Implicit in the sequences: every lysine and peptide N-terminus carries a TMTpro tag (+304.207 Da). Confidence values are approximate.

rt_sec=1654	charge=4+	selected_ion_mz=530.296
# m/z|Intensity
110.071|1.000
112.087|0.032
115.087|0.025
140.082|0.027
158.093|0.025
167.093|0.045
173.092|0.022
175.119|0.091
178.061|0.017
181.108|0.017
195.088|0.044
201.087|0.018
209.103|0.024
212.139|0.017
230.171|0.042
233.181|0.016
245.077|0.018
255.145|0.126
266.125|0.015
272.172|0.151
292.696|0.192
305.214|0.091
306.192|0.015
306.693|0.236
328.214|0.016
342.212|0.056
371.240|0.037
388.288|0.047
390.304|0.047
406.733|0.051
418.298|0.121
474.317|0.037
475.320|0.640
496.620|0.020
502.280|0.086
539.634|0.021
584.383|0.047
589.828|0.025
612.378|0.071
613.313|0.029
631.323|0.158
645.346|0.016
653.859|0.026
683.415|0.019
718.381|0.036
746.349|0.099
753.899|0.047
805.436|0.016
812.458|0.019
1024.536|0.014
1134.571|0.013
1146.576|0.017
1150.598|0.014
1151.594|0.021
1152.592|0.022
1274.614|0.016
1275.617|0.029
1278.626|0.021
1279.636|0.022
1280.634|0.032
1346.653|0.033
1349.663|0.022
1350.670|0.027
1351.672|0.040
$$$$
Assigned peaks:
| m/z | ion |
|---|---|
| 175.119 | y1 +R |
| 272.172 | y2 +P |
| 371.240 | y3 +V |
| 502.280 | y4 +M |
| 631.323 | y5 +E |
| 746.349 | y6 +D |
| 589.828 | y7^2+ +K |
| 653.859 | y8^2+ +Q |
| 718.381 | y9^2+ +E |
| 753.899 | y10^2+ +A |
| 418.298 | b1 +L |
| 475.320 | b2 +G |
| 612.378 | b3 +H |
| 306.693 | b3^2+ |
| 683.415 | b4 +A |
| 342.212 | b4^2+ |
| 812.458 | b5 +E |
| 406.733 | b5^2+ |
| 496.620 | b8^3+ +QKD |
| 539.634 | b9^3+ +E |
| 158.093 | y1-17 |
| 255.145 | y2-17 |
| 613.313 | y5-18 |
| 645.346 | y8-17^2+ |
| 390.304 | a1 |
| 584.383 | a3 |
| 167.093 | internal-GH-28 |
| 173.092 | internal-AE-28 |
| 181.108 | internal-HA-28 |
| 195.088 | internal-GH |
| 201.087 | internal-AE |
| 209.103 | internal-HA |
| 245.077 | internal-DE |
| 266.125 | internal-GHA |
| 805.436 | internal-EQKD |
| 110.071 | imm H |
| 112.087 | imm R-17 |
| 305.214 | whole tag |
Proposed peptide: LGHAEQKDEMVPR (0.99)
Chemical formula: C79[13C]14H154N22[15N]4O27S; Protein: Protein RCC2 (RCC2, Q9P258); Residues: 362-374; Organism: Homo sapiens; Neutral mass: 2117.155 Da; Residues the ladder does not order: none

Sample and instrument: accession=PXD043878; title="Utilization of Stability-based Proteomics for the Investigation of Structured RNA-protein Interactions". The sample comes from Homo sapiens. Recorded for this sample: strain: LNCaP; material: nuclear lysate. Proteins were proteolysed with trypsin. Fragmentation: HCD; instrument: Orbitrap Exploris 480.